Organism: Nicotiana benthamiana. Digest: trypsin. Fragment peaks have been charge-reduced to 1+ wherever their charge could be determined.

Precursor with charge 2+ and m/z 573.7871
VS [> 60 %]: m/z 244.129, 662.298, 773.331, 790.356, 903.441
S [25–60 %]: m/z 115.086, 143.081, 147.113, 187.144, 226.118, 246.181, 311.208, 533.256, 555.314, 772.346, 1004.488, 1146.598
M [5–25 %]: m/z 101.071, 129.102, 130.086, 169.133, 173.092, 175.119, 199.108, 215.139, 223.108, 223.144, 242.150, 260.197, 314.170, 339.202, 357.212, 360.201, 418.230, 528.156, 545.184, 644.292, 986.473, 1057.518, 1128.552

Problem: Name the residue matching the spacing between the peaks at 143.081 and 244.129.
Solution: That is a gap of 101.048, so it matches threonine (T) (residue mass 101.048).

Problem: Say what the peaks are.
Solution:
mz,ion
147.113,y1
246.181,y2
418.230,y4
533.256,y5
662.298,y6
790.356,y7
903.441,y8
1004.488,y9
143.081,b2
244.129,b3
357.212,b4
129.102,y1-H2O
130.086,y1-NH3
644.292,y6-H2O
772.346,y7-H2O
773.331,y7-NH3
986.473,y9-H2O
1057.518,y10-H2O
226.118,b3-H2O
339.202,b4-H2O
115.086,a2
173.092,internal AT
187.144,internal TL-CO
215.139,internal TL
242.150,internal LQ
101.071,immonium Q

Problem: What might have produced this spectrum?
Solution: AATLQEN[+0.9840]GDVK, probability 0.99

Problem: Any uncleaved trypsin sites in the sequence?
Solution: No missed sites.

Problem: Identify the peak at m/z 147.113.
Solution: m/z 147.113: y1, the last residue (K), charge 1+.